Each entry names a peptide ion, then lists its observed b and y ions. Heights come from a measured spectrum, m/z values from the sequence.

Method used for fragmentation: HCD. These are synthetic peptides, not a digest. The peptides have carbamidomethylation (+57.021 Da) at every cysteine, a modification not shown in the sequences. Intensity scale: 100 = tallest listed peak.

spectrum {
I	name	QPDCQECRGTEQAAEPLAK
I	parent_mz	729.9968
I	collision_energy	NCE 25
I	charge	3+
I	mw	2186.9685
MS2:
147.113 = 20.3 <y1>; 218.150 = 25.1 <y2>; 341.146 = 15.9 <b3>; 428.287 = 84.2 <y4>; 501.176 = 13.1 <b4>; 557.329 = 21.5 <y5>; 628.366 = 64.6 <y6>; 635.841 = 27.0 <y12^2>
699.404 = 65.3 <y7>; 715.856 = 80.3 <y13^2>; 780.378 = 100.0 <y14^2>; 827.462 = 43.6 <y8>; 844.407 = 47.9 <y15^2>; 924.422 = 9.8 <y16^2>; 956.505 = 29.1 <y9>; 981.936 = 31.7 <y17^2>
1021.439 = 11.3 <b18^2>; 1030.462 = 17.6 <y18^2>; 1114.574 = 11.6 <y11>
}

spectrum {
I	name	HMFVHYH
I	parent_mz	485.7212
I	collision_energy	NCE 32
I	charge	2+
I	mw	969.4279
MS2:
156.077 = 100.0 <y1>; 269.107 = 37.1 <b2>; 319.140 = 35.5 <y2>; 326.655 = 10.8 <b5^2>; 408.187 = 1.1 <b6^2>; 416.175 = 17.2 <b3>; 417.192 = 6.8 <y6^2>; 456.199 = 16.5 <y3>
515.244 = 37.1 <b4>; 555.267 = 5.9 <y4>; 652.302 = 20.2 <b5>; 702.336 = 22.1 <y5>; 815.366 = 11.9 <b6>; 833.376 = 22.8 <y6>
}

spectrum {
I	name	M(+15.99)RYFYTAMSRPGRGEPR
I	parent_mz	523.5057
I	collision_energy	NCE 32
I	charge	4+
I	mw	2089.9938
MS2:
175.119 = 14.4 <y1>; 272.172 = 100.0 <y2>; 304.144 = 1.8 <b2>; 307.641 = 1.1 <b4^2>; 337.853 = 1.4 <y9^3>; 381.533 = 1.5 <y10^3>; 384.709 = 6.6 <y7^2>; 389.173 = 1.8 <b5^2>
405.212 = 3.5 <y11^3>; 438.895 = 4.7 <y12^3>; 439.697 = 2.9 <b6^2>; 458.236 = 5.3 <y4>; 467.207 = 2.8 <b3>; 493.249 = 9.0 <y13^3>; 542.272 = 13.1 <y14^3>; 571.796 = 7.9 <y10^2>
596.626 = 23.5 <y15^3>; 607.284 = 72.9 <b15^3>; 614.276 = 18.4 <b4>; 657.838 = 8.3 <y12^2>; 662.302 = 2.0 <b10^2>; 739.370 = 2.7 <y13^2>; 777.339 = 6.8 <b5>; 878.387 = 1.6 <b6>
}

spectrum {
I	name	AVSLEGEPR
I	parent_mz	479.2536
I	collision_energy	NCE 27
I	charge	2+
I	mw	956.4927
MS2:
171.113 = 36.5 <b2>; 175.119 = 1.1 <y1>; 258.145 = 13.3 <b3>; 272.172 = 18.9 <y2>; 294.143 = 0.9 <y5^2>; 350.685 = 3.6 <y6^2>; 371.229 = 2.0 <b4>; 394.201 = 5.0 <y7^2>
401.214 = 3.6 <y3>; 443.735 = 1.4 <y8^2>; 458.236 = 38.5 <y4>; 500.271 = 1.7 <b5>; 587.278 = 57.6 <y5>; 686.336 = 0.3 <b7>; 700.362 = 18.5 <y6>; 787.394 = 100.0 <y7>
886.463 = 0.6 <y8>
}

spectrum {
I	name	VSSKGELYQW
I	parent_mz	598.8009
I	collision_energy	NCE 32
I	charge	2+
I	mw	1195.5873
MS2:
187.108 = 17.6 <b2>; 205.097 = 85.1 <y1>; 333.156 = 19.9 <y2>; 351.195 = 2.8 <b7^2>; 402.235 = 3.0 <b4>; 432.727 = 3.7 <b8^2>; 459.256 = 4.0 <b5>; 588.299 = 28.6 <b6>
701.383 = 100.0 <b7>; 864.446 = 58.4 <b8>; 923.462 = 5.6 <y7>; 992.505 = 30.4 <b9>; 1010.494 = 11.6 <y8>; 1097.526 = 16.5 <y9>
}

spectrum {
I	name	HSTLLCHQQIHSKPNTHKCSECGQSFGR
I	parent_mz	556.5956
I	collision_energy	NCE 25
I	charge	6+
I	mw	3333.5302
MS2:
175.119 = 3.9 <y1>; 190.108 = 2.6 <y3^2>; 225.098 = 4.7 <b2>; 232.140 = 21.2 <y2>; 233.624 = 6.5 <y4^2>; 297.653 = 2.2 <y5^2>; 379.209 = 31.2 <y3>; 406.179 = 1.9 <y7^2>
425.205 = 4.0 <b7^2>; 439.230 = 5.7 <b4>; 452.559 = 3.4 <b11^3>; 466.241 = 100.0 <y4>; 489.235 = 2.4 <b8^2>; 524.268 = 4.5 <b13^3>; 553.264 = 24.1 <b9^2>; 594.299 = 12.2 <y5>
628.316 = 3.1 <b16^3>; 651.321 = 10.5 <y6>; 674.003 = 3.3 <b17^3>; 678.336 = 3.5 <b11^2>; 712.345 = 3.4 <b6>
}

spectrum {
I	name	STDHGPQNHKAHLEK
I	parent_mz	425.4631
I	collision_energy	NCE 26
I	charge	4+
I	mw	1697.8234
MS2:
147.113 = 25.2 <y1>; 189.087 = 25.5 <b2>; 276.155 = 15.8 <y2>; 363.219 = 6.9 <y6^2>; 389.239 = 22.6 <y3>; 401.219 = 7.0 <y10^3>; 420.227 = 32.1 <y11^3>; 431.748 = 26.1 <y7^2>
437.538 = 16.7 <b12^3>; 465.913 = 84.3 <y12^3>; 488.770 = 18.2 <y8^2>; 504.255 = 100.0 <y13^3>; 518.247 = 19.4 <b14^3>; 537.938 = 89.8 <y14^3>; 597.336 = 25.8 <y5>; 601.325 = 6.2 <y10^2>
629.836 = 47.0 <y11^2>; 725.430 = 7.7 <y6>
}

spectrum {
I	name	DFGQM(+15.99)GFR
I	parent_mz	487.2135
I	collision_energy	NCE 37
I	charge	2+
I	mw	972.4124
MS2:
175.119 = 52.2 <y1>; 263.103 = 47.9 <b2>; 263.626 = 1.8 <y4^2>; 320.124 = 6.8 <b3>; 322.187 = 14.6 <y2>; 327.655 = 2.7 <y5^2>; 356.166 = 1.5 <y6^2>; 379.209 = 100.0 <y3>
448.183 = 1.3 <b4>; 526.244 = 48.4 <y4>; 654.303 = 11.9 <y5>; 711.324 = 74.8 <y6>
}

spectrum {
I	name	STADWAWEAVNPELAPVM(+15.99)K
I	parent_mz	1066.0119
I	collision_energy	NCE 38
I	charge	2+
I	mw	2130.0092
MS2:
147.113 = 2.9 <y1>; 189.087 = 12.6 <b2>; 260.124 = 1.3 <b3>; 294.148 = 36.5 <y2>; 375.151 = 18.8 <b4>; 393.217 = 7.4 <y3>; 490.269 = 100.0 <y4>; 561.230 = 6.8 <b5>
561.307 = 26.7 <y5>; 632.267 = 13.9 <b6>; 674.391 = 6.3 <y6>; 818.347 = 4.1 <b7>; 900.486 = 18.2 <y8>; 947.389 = 3.3 <b8>; 1014.529 = 5.7 <y9>; 1018.427 = 2.9 <b9>
1113.597 = 1.4 <y10>; 1184.634 = 1.6 <y11>
}

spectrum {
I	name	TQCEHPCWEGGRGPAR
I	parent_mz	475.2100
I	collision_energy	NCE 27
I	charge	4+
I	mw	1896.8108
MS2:
175.119 = 5.9 <y1>; 230.114 = 11.3 <b2>; 335.691 = 8.3 <y7^2>; 400.212 = 2.2 <y8^2>; 414.865 = 34.3 <y11^3>; 460.551 = 6.1 <y12^3>; 493.252 = 6.0 <y9^2>; 503.565 = 2.7 <y13^3>
551.561 = 4.8 <b14^3>; 556.909 = 100.0 <y14^3>; 573.267 = 7.9 <y10^2>; 599.595 = 13.9 <y15^3>; 621.793 = 32.4 <y11^2>; 656.246 = 3.2 <b5>; 690.323 = 5.0 <y12^2>; 754.844 = 1.8 <y13^2>
}

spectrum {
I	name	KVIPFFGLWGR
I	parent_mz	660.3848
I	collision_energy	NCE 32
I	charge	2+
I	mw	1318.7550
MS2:
175.119 = 0.9 <y1>; 228.171 = 4.9 <b2>; 232.140 = 0.6 <y2>; 341.255 = 20.3 <b3>; 418.220 = 1.5 <y3>; 438.307 = 0.1 <b4>; 441.735 = 0.2 <y7^2>; 490.261 = 10.5 <y8^2>
531.304 = 0.8 <y4>; 546.803 = 5.9 <y9^2>; 585.376 = 0.2 <b5>; 588.325 = 5.0 <y5>; 732.444 = 0.4 <b6>; 735.394 = 6.2 <y6>; 789.466 = 0.1 <b7>; 882.462 = 5.8 <y7>
979.515 = 100.0 <y8>; 1092.599 = 15.2 <y9>; 1191.667 = 5.9 <y10>
}

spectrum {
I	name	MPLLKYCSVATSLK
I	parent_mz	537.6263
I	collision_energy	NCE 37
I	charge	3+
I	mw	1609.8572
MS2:
147.113 = 63.9 <y1>; 229.101 = 9.7 <b2>; 260.197 = 23.7 <y2>; 342.185 = 19.6 <b3>; 347.229 = 32.0 <y3>; 448.277 = 36.6 <y4>; 455.269 = 4.6 <b4>; 519.314 = 59.1 <y5>
578.805 = 53.0 <y10^2>; 618.382 = 19.5 <y6>; 635.347 = 32.9 <y11^2>; 691.889 = 14.8 <y12^2>; 705.414 = 36.5 <y7>; 740.416 = 23.1 <y13^2>; 865.445 = 55.8 <y8>; 906.458 = 2.1 <b7>
993.490 = 5.7 <b8>; 1028.508 = 100.0 <y9>; 1156.603 = 34.4 <y10>; 1269.687 = 15.2 <y11>
}

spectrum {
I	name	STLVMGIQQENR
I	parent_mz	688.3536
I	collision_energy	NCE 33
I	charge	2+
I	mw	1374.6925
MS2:
175.119 = 7.1 <y1>; 189.087 = 13.5 <b2>; 289.162 = 12.0 <y2>; 302.171 = 42.5 <b3>; 394.206 = 0.7 <y6^2>; 401.239 = 24.5 <b4>; 418.204 = 6.8 <y3>; 422.717 = 0.5 <y7^2>
488.237 = 5.6 <y8^2>; 532.280 = 1.9 <b5>; 537.772 = 1.6 <y9^2>; 546.263 = 14.5 <y4>; 589.301 = 2.5 <b6>; 674.322 = 31.3 <y5>; 702.385 = 0.7 <b7>; 787.406 = 13.9 <y6>
844.427 = 93.4 <y7>; 975.468 = 100.0 <y8>; 1074.536 = 29.2 <y9>; 1087.545 = 3.2 <b10>; 1187.620 = 5.7 <y10>
}

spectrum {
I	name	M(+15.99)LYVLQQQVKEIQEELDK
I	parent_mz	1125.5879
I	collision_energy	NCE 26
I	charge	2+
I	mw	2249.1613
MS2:
147.113 = 13.8 <y1>; 261.127 = 47.7 <b2>; 262.140 = 24.6 <y2>; 375.224 = 50.7 <y3>; 424.190 = 87.0 <b3>; 504.266 = 67.9 <y4>; 523.258 = 82.8 <b4>; 633.309 = 52.5 <y5>
636.343 = 71.2 <b5>; 761.368 = 100.0 <y6>; 764.401 = 21.4 <b6>; 864.462 = 57.7 <y14^2>; 874.452 = 63.1 <y7>; 913.997 = 48.0 <y15^2>; 938.480 = 24.2 <b15^2>; 995.528 = 71.5 <y16^2>
1003.494 = 71.9 <y8>; 1020.518 = 21.7 <b8>; 1052.535 = 50.6 <b17^2>; 1119.587 = 24.5 <b9>; 1131.589 = 86.2 <y9>; 1230.658 = 48.7 <y10>; 1486.775 = 41.0 <y12>; 1614.833 = 20.1 <y13>
}